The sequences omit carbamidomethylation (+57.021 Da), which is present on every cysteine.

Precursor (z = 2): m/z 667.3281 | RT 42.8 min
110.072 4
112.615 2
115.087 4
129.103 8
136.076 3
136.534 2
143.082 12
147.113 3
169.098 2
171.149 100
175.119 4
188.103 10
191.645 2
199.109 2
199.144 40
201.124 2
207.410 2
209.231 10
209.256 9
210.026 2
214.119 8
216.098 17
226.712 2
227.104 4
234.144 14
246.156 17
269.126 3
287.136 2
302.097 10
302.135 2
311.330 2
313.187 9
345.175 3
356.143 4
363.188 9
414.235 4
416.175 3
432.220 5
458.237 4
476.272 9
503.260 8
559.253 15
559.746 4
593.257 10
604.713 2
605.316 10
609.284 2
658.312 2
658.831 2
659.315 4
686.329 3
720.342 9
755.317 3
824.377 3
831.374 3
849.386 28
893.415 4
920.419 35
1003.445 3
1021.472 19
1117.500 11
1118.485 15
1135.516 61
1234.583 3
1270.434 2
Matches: {"VVNTAEDELESK": 0.99}
Formula: C55H92N14O24; Precursor mass error: +0.6 ppm; Matched intensity: 75%; Bonds covered: 11 of 11; Measured neutral mass: 1332.642 Da
What each peak is: 129.103 -> y1-H2O, 147.113 -> y1, 171.149 -> a2, 188.103 -> internal NT-CO, 199.144 -> b2, 214.119 -> internal VN, 216.098 -> internal NT, 234.144 -> y2, 269.126 -> internal NTA-H2O, 287.136 -> internal NTA, 302.135 -> internal TAE, 313.187 -> b3, 345.175 -> y3-H2O, 363.188 -> y3, 414.235 -> b4, 416.175 -> internal NTAE, 476.272 -> y4, 559.253 -> y10-H2O^2, 559.746 -> y10-NH3^2, 605.316 -> y5, 609.284 -> y11-NH3^2, 720.342 -> y6, 831.374 -> y7-H2O, 849.386 -> y7, 920.419 -> y8, 1021.472 -> y9, 1117.500 -> y10-H2O, 1118.485 -> y10-NH3, 1135.516 -> y10, 1234.583 -> y11

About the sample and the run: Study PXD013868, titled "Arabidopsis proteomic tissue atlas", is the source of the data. The material is from Arabidopsis thaliana. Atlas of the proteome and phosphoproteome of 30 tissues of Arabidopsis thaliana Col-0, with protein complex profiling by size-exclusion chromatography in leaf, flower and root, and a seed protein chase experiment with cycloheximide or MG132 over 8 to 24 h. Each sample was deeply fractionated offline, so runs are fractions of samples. Sample details: strain: Columbia-0; genotype: wild type. Digestion of the proteins employed trypsin. Fragmentation was carried out by HCD, with Q Exactive HF as the instrument.